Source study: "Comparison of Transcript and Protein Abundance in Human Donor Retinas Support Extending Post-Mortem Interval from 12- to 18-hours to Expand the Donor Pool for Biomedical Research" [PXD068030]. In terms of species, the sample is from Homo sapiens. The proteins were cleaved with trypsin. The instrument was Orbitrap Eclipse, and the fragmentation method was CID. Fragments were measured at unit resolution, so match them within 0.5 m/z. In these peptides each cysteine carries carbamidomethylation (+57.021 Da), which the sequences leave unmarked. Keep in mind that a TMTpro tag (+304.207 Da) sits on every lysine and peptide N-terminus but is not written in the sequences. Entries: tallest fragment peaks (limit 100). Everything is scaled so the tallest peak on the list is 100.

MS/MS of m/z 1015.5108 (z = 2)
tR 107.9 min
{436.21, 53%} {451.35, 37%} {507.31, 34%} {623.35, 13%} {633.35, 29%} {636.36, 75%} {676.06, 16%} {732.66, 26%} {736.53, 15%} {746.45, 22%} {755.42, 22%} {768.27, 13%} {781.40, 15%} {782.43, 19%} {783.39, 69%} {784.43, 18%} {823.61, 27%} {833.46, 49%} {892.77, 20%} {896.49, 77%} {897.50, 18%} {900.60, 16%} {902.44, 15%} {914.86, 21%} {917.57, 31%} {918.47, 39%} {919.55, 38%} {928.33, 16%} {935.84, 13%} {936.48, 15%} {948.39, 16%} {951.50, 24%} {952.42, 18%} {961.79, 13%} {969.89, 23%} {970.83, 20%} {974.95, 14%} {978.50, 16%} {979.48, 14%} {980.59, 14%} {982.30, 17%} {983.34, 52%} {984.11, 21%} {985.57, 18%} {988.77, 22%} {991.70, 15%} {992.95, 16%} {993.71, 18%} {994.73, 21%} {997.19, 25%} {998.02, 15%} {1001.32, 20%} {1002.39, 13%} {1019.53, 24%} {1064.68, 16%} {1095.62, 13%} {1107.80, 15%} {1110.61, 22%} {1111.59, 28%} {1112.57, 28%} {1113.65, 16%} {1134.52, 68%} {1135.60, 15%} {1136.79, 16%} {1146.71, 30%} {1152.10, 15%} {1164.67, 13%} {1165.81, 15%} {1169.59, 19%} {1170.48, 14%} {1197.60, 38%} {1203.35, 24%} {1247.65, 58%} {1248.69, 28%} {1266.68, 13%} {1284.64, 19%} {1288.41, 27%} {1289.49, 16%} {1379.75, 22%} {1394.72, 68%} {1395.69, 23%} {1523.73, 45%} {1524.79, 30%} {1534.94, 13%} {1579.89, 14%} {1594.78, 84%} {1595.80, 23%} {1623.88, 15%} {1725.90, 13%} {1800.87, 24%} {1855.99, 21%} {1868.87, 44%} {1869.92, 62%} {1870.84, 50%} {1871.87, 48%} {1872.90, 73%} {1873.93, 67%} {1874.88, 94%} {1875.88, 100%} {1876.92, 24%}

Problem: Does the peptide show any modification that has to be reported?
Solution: None.

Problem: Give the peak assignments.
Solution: 633.35: y5, 746.45: y6, 833.46: y7, 1019.53: y8, 1134.52: y9, 1247.65: y10, 1394.72: y11, 1523.73: y12, 1594.78: y13, 436.21: b1, 507.31: b2, 636.36: b3, 783.39: b4, 896.49: b5, 1197.60: b7, 1284.64: b8, 1855.99: b13, 1266.68: b8-18, 1379.75: b9-18, 755.42: a4, 1169.59: a7, 784.43: b4 isotope, 897.50: b5 isotope, 1135.60: y9 isotope, 1248.69: y10 isotope, 1395.69: y11 isotope, 1524.79: y12 isotope, 1595.80: y13 isotope

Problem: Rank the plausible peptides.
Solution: MAEFLDWSLCNLAR
Chance of being right: 99%

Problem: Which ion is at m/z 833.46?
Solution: m/z 833.46 is y7: the last 7 residues (SLCNLAR), charge 1+.

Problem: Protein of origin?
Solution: Tubulin-specific chaperone D (TBCD, Q9BTW9), residues 225 to 238.

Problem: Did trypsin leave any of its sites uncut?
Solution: Zero.